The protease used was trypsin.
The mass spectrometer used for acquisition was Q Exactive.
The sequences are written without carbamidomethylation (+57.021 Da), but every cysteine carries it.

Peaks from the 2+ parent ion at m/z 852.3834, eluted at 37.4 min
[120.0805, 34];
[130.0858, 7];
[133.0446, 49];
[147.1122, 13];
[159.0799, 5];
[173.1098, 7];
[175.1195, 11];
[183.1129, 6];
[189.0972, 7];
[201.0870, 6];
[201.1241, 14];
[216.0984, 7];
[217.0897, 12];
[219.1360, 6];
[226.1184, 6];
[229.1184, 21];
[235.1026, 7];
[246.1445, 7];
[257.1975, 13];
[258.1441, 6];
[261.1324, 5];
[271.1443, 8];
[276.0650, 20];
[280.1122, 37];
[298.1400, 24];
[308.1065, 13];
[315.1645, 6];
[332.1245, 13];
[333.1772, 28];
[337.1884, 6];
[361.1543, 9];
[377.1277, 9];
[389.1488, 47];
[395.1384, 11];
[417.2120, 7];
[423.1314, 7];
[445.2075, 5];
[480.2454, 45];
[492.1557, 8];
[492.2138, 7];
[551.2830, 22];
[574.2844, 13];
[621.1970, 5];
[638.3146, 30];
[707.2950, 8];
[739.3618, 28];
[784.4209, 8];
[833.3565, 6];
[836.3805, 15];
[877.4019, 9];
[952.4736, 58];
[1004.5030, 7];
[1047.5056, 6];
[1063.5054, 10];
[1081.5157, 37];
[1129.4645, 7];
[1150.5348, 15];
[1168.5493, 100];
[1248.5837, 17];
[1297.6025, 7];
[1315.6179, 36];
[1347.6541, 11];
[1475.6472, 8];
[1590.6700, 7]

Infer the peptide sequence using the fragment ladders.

Charge 2+ and m/z 852.3834 put the neutral mass of the precursor at 1702.752 Da.

y series from the C-terminal end, starting value H2O + H+ (19.018):
y1 147.1122: +128.0944 = K
y? 333.1772: +186.0650 = perhaps W, or A + D, or E + G (order unknown)
y? 480.2454: +147.0682 = F
y? 551.2830: +71.0376 = A
y? 638.3146: +87.0316 = S
y? 739.3618: +101.0472 = T
y? 952.4736: +213.1118 = perhaps G + R, or N + V (order unknown)
y? 1081.5157: +129.0421 = E
y? 1168.5493: +87.0336 = S
y? 1315.6179: +147.0686 = F
y? 1475.6472: +160.0293 = C(+57.02)
y? 1590.6700: +115.0228 = D
From the final y ion to the full peptide (MH+): 113.09 = L/I

b series, read from the N-terminus, starting from a proton (1.007):
b2 229.1184: +228.1111 = perhaps D + L/I, or E + V, or M + P (order unknown)
b3 389.1488: +160.0304 = C(+57.02)

Partial sequence: LDCFSE<gap 213.1118>TSAF<gap 186.0650>K. L = Leu or Ile.

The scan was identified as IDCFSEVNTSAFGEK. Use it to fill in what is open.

VN accounts for the 213.1118 gap (calc. 213.111).
GE accounts for the 186.0650 gap (calc. 186.064).
Peptide mass: 1702.751 Da (calculated).

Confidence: very strong
Ions assigned: immonium F = 120.0805 | y1-NH3 = 130.0858 | immonium C(cam) = 133.0446 | y1 = 147.1122 | a2 = 201.1241 | internal NT = 216.0984 | b2 = 229.1184 | y2-H2O = 258.1441 | internal DC = 276.0650 | internal CF-CO = 280.1122 | internal CF = 308.1065 | y3-H2O = 315.1645 | y3 = 333.1772 | a3 = 361.1543 | internal CFS-H2O = 377.1277 | b3 = 389.1488 | internal CFS = 395.1384 | internal DCF = 423.1314 | y4 = 480.2454 | y5 = 551.2830 | y6 = 638.3146 | y7 = 739.3618 | b7-H2O = 833.3565 | y8-NH3 = 836.3805 | y9 = 952.4736 | y10-H2O = 1063.5054 | y10 = 1081.5157 | y11-H2O = 1150.5348 | y11 = 1168.5493 | y12-H2O = 1297.6025 | y12 = 1315.6179 | y13 = 1475.6472 | y14 = 1590.6700